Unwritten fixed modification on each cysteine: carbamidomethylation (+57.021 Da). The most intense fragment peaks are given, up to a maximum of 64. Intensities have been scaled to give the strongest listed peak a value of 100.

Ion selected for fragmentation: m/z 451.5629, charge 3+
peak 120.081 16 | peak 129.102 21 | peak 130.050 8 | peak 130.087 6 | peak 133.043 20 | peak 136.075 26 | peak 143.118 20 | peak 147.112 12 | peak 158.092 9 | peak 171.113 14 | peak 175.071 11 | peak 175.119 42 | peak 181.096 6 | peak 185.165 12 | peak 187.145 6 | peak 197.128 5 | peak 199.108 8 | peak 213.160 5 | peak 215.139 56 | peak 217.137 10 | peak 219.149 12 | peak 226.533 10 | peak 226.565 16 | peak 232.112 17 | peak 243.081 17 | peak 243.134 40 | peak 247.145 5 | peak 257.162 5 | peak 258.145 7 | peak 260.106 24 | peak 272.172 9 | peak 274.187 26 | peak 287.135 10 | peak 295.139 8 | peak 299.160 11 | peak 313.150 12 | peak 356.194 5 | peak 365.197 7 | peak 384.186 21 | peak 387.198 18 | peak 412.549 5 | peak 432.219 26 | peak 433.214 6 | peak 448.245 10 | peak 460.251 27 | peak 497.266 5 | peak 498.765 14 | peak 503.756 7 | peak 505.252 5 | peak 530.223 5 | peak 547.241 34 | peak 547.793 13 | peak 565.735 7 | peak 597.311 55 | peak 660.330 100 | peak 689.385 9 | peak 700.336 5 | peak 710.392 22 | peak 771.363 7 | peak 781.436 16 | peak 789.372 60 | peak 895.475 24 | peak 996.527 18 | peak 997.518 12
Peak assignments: y1+ = 175.119, y2+ = 274.187, y4+ = 460.251, y5+ = 597.311, y5++ = 299.160, y6+ = 710.392, y7+ = 781.436, y8+ = 895.475, y8++ = 448.245, y9+ = 996.527, y9++ = 498.765, y10+++ = 365.197, b2+ = 260.106, y1-NH3+ = 158.092, y2-NH3+ = 257.162, a2+ = 232.112, TNA internal = 287.135, PTN-H2O internal = 295.139, PTN internal = 313.150, PTNA internal = 384.186, Imm-C(cam) = 133.043
Call: VCPTNAIHGEVR (firm, 99%)
Modified residues: only the fixed ones; Elemental formula: C56H93N19O18S; Precursor error: +0.1 ppm; Share of listed intensity explained: 37%; From protein: NADH-quinone oxidoreductase subunit NuoF (CBS1_03035, A0ABX5QRD5); Position in protein: 560-571; Species: Fervidobacterium changbaicum; Neutral mass: 1351.667 Da

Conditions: The sample derives from Fervidobacterium changbaicum. Peptides were generated by digestion with trypsin. Instrument for these spectra: Orbitrap Exploris 480.